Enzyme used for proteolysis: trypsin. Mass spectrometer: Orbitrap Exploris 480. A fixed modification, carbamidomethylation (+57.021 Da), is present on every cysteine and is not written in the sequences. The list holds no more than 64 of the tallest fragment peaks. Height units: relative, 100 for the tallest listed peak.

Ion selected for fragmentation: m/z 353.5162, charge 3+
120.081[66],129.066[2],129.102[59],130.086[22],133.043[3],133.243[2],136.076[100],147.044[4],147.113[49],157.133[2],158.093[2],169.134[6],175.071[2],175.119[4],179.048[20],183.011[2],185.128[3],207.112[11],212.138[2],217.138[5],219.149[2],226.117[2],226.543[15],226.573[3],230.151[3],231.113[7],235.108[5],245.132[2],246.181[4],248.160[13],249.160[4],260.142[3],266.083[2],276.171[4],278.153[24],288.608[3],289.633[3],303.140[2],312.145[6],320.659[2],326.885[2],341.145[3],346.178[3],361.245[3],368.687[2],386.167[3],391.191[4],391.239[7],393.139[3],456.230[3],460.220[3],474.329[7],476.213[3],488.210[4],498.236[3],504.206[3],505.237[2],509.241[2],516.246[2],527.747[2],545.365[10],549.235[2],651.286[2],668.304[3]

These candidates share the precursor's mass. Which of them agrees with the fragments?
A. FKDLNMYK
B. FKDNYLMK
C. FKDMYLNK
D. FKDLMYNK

Best fit: B
Compare the matched b and y ions: 4 for A, 8 for B, 4 for C and 4 for D.

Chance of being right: 0.99
Ion assignments:
136.076 Imm-Y
120.081 Imm-F
129.102 y1-H2O
147.113 y1
278.153 y2
130.086 y1-NH3
391.239 y3
217.138 internal LM-CO
391.191 b3
276.171 b2
488.210 b4-NH3
668.304 b5
393.139 internal DNY
260.142 y2-H2O
456.230 y7^2+
505.237 b4
651.286 b5-NH3
245.132 internal LM